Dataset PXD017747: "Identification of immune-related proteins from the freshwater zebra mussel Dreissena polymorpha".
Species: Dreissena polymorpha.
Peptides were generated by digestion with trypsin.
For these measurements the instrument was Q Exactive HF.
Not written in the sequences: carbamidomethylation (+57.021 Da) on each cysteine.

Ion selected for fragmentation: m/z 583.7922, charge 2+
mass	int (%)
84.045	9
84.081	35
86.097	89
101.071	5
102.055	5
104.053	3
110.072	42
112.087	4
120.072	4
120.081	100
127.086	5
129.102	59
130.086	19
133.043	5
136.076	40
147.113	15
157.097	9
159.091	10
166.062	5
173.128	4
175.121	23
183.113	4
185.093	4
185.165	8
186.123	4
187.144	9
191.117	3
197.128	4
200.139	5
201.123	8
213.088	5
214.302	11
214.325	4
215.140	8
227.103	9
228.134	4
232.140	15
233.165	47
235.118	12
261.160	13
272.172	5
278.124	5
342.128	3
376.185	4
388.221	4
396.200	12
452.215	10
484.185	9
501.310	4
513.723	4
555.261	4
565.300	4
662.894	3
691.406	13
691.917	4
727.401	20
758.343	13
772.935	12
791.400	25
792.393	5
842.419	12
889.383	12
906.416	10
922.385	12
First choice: FLDPELSM(ox)AK
Certainty: confident, 98%
Modified residues: oxidation on M8; Formula: C52H83N11O17S; Explained intensity: 59%; Cleavages seen: 5 of 9; From protein: carbonyl reductase (NADPH) (DPMN_173832, A0A9D4IHA9); Position in protein: 158-167; Organism: Dreissena polymorpha; Residues whose order the peaks leave open: F1-L2, P4-E5, S7-A9
Matched peaks: 147.11 y1, 452.22 y4, 565.30 y5, 791.40 y7, 396.20 y7^2, 906.42 y8, 261.16 b2, 376.19 b3, 129.10 y1-H2O, 130.09 y1-NH3, 200.14 y2-H2O, 201.12 y2-NH3, 842.42 y8-CH4SO, 889.38 y8-NH3, 233.17 a2, 185.09 internal-DP-CO, 213.09 internal-DP, 227.10 internal-PE, 342.13 internal-DPE, 84.05 E-H2O immonium, 84.08 K-NH3 immonium, 86.10 L/I immonium, 102.06 E immonium, 104.05 M immonium, 120.08 F immonium